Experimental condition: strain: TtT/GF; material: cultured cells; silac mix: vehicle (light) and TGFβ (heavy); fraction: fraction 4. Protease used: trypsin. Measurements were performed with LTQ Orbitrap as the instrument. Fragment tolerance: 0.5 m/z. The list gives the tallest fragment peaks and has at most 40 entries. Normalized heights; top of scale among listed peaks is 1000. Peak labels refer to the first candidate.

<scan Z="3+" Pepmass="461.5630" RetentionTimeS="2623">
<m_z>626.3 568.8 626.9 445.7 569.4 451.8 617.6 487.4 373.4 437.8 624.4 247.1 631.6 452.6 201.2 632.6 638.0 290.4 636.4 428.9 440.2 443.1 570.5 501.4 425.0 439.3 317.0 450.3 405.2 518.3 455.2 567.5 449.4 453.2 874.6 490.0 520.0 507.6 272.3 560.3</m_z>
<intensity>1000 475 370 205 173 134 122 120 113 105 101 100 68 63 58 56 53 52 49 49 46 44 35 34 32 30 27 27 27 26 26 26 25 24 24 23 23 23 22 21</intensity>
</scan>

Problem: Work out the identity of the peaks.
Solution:
290.4 y2
405.2 y3
518.3 y4
317.0 y5²⁺
373.4 y6²⁺
874.6 y7
437.8 y7²⁺
487.4 y8²⁺
568.8 y9²⁺
626.3 y10²⁺
247.1 b2
490.0 b8²⁺
272.3 y2-H2O
501.4 y4-NH3
617.6 y10-H2O²⁺

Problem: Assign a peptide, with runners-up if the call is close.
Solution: MDYVEINIDHK[+6.0201]
Match probability: 0.99

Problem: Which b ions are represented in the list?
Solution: b2 and b8.

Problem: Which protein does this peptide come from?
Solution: Vigilin (Hdlbp, Q8VDJ3), residues 435 to 445.